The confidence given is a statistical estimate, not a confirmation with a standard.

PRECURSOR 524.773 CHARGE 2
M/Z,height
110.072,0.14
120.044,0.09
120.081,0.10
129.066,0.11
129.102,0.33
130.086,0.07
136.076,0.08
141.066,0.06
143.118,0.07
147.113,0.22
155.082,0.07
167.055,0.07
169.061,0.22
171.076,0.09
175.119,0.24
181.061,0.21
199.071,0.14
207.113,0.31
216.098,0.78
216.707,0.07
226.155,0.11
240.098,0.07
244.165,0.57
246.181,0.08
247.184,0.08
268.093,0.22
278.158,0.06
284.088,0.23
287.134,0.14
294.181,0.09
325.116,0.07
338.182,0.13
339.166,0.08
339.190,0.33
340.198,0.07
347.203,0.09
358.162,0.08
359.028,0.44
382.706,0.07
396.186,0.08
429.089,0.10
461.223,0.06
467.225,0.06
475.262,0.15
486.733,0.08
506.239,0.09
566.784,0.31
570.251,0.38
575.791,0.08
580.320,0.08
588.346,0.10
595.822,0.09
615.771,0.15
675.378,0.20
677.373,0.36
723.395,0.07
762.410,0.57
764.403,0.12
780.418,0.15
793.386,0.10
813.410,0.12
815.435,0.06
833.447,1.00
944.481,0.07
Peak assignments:
175.119 → y1 +R
347.203 → y3 +AT
475.262 → y4 +Q
588.346 → y5 +I
675.378 → y6 +S
762.410 → y7 +S
833.447 → y8 +A
216.098 → b2 +SQ
287.134 → b3 +A
815.435 → y8-H2O
944.481 → y9-NH3
199.071 → b2-NH3
Peptide: SQASSIQATR (0.99)
Formula: C41H73N15O17
Theoretical neutral mass: 1047.5309 Da
Order not fixed by the main ion series: S1-Q2, A8-T9

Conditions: The sample analysed here came from Phaffia rhodozyma. Recorded for this sample: strain: CBS 6938; material: cells; time: 12 h culture; extract: K-ε-GG ubiquitin remnant peptide enrichment. Proteolysis was carried out with trypsin. The instrument in this experiment was Q Exactive HF-X; ions were fragmented by HCD.